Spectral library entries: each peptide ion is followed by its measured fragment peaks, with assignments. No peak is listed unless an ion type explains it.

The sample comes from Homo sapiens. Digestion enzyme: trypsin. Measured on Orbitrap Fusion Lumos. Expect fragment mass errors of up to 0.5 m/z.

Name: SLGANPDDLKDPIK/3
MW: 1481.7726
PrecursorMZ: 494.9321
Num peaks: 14
129.0 37 y_1-H2O
147.1 23 y_1
173.0 100 a_2
183.1 10 b_2-H2O
201.0 21 b_2
239.9 11 b_3-H2O
258.1 12 b_3
260.1 10 y_2
328.0 11 b_7²⁺
357.1 33 y_3
442.1 8 b_9²⁺
472.0 18 y_4 or y_8²⁺
520.6 26 y_9²⁺
1040.3 15 y_9
P(correct): 99%

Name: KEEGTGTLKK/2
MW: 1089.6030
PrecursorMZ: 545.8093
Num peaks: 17
129.0 100 y_1-H2O
147.0 25 y_1
240.1 8 b_2-H2O
258.0 10 b_2
275.1 13 y_2
388.1 7 y_3
417.2 8 y_8²⁺
426.2 5 b_4-H2O
527.0 7 b_5-H2O
528.0 18 b_5-NH3
704.3 14 y_7
705.3 7 y_7 M+1
798.2 7 b_8-H2O
816.3 8 b_8
833.3 17 y_8
944.3 14 b_9
962.3 23 y_9
P(correct): 99%

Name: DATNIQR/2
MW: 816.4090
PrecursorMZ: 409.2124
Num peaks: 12
158.0 9 y_1-NH3
159.0 100 a_2
175.0 62 y_1
187.0 35 b_2
286.0 36 y_2-NH3
303.1 46 y_2
416.1 47 y_3
417.1 14 y_3 M+1
530.2 48 y_4
531.1 16 y_4 M+1
631.1 54 y_5
632.2 19 y_5 M+1
P(correct): 99%